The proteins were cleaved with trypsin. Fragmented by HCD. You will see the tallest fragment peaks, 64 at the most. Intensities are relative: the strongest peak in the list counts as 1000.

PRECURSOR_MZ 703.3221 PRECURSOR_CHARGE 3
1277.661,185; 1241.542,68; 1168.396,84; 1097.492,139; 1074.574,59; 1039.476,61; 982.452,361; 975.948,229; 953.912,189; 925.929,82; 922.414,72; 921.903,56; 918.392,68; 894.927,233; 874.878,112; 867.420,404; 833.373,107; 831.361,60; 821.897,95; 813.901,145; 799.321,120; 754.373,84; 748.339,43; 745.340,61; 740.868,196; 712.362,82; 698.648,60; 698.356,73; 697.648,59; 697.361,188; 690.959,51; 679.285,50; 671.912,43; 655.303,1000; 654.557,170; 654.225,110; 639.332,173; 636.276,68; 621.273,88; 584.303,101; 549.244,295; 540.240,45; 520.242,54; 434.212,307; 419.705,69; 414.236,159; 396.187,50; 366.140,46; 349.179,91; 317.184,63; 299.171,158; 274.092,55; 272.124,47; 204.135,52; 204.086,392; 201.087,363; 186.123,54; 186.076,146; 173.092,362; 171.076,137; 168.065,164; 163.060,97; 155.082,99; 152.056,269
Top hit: GSP(ox)GKP(ox)GPQGSSGDP(ox)GP(ox)P(ox)GPP(ox)GK
Reliability: likely
Neutral mass: 2106.944 Da
Annotation: 186.123 [y2-H2O] | 204.135 [y2] | 299.171 [y3-H2O] | 317.184 [y3] | 349.179 [y7 2+] | 396.187 [int(P(ox)GPQ)] | 414.236 [y4] | 419.705 [b9 2+] | 434.212 [y9 2+] | 520.242 [y11 2+] | 540.240 [int(P(ox)GPQGS)] | 584.303 [y6] | 621.273 [b14 2+] | 655.303 [y21 3+] | 697.361 [y7] | 697.648 [precursor-NH3 3+] | 748.339 [y16 2+] | 754.373 [y8] | 833.373 [y18 2+] | 867.420 [y9] | 925.929 [y20 2+] | 982.452 [b11] | 1039.476 [y11] | 1241.542 [b14]